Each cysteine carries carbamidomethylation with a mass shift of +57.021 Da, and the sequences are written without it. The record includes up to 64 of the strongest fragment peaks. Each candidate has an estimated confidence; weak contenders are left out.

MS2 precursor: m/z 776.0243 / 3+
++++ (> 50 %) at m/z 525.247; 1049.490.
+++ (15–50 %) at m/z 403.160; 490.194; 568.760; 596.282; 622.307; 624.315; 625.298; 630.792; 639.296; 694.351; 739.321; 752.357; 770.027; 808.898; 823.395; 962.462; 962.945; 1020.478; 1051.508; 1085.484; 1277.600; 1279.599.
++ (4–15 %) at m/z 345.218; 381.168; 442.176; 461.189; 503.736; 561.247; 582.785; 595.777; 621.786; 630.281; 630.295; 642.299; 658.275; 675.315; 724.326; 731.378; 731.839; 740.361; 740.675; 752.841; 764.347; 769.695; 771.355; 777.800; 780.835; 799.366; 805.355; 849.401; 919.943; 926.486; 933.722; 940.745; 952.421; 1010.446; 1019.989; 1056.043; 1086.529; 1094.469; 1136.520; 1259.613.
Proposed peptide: VSPCHSRQPSVISDASAAEGDR
Est. probability: 45%
Observed mass: 2325.051 Da
Matched peaks: b9 1049.490; b9²⁺ 525.247; y13-NH3²⁺ 630.792; y13²⁺ 639.296; y13 1277.600; b10²⁺ 568.760; p-H2O³⁺ 770.027; y13-H2O²⁺ 630.295; b20-NH3²⁺ 1010.446; b10 1136.520; b8 952.421; y12²⁺ 595.777

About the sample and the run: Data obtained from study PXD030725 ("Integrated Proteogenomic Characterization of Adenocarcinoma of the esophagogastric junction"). Source species: Homo sapiens. Sample conditions: material: esophagogastric junction tissue. The peptides come from proteins digested with trypsin. Instrument: autoflex.